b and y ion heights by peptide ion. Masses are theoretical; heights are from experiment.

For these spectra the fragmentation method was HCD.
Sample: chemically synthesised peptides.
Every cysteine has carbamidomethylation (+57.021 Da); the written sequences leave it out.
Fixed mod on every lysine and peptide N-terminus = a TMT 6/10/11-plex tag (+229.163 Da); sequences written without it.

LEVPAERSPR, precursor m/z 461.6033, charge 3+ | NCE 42
175.119;25 <y1>
258.156;17 <y4^2>
272.172;14 <y2>
322.677;2 <y5^2>
343.254;35 <b1>
358.196;1 <y6^2>
359.204;17 <y3>
406.722;24 <y7^2>
456.257;25 <y8^2>
472.297;100 <b2>
512.803;3 <b7^2>
515.305;3 <y4>
520.778;6 <y9^2>
571.365;32 <b3>
715.385;1 <y6>
739.455;3 <b5>
812.437;8 <y7>
868.498;1 <b6>
911.506;1 <y8>

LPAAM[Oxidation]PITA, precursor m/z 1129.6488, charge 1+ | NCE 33
191.103;3 <y2>
343.254;100 <b1>
401.239;27 <y4>
440.307;9 <b2>
511.344;33 <b3>
548.275;4 <y5>
582.381;83 <b4>
729.417;41 <b5>
787.402;18 <y8>
826.469;1 <b6>
939.553;6 <b7>
1040.601;3 <b8>

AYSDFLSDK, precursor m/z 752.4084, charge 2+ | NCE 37
301.207;57 <b1>
376.276;100 <y1>
464.271;27 <b2>
491.303;15 <y2>
551.303;12 <b3>
578.335;31 <y3>
666.330;85 <b4>
691.419;15 <y4>
813.398;26 <b5>
838.487;39 <y5>
926.482;22 <b6>
953.514;9 <y6>
1013.514;9 <b7>
1040.546;19 <y7>
1128.541;39 <b8>
1203.609;17 <y8>

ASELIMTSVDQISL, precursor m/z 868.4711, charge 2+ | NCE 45
132.102;2 <y1>
219.134;5 <y2>
301.207;8 <b1>
388.239;7 <b2>
517.282;61 <b3>
630.366;100 <b4>
743.450;71 <b5>
874.491;15 <b6>
975.538;3 <b7>

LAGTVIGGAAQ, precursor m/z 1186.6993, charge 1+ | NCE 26
147.076;1 <y1>
218.114;1 <y2>
343.254;12 <b1>
403.194;3 <y5>
414.291;15 <b2>
471.313;6 <b3>
516.278;5 <y6>
572.361;25 <b4>
615.346;1 <y7>
671.429;73 <b5>
773.415;4 <y9>
784.513;100 <b6>
841.534;33 <b7>
844.452;7 <y10>
898.556;31 <b8>
969.593;74 <b9>
1040.630;84 <b10>

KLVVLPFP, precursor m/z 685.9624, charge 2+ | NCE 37
116.071;14 <y1>
263.139;8 <y2>
360.192;8 <y3>
449.828;77 <b4^2>
473.276;2 <y4>
506.370;100 <b5^2>
554.897;9 <b6^2>
587.428;8 <b1>
628.431;8 <b7^2>
700.512;9 <b2>
799.581;20 <b3>
898.649;32 <b4>
1011.733;23 <b5>
1255.854;1 <b7>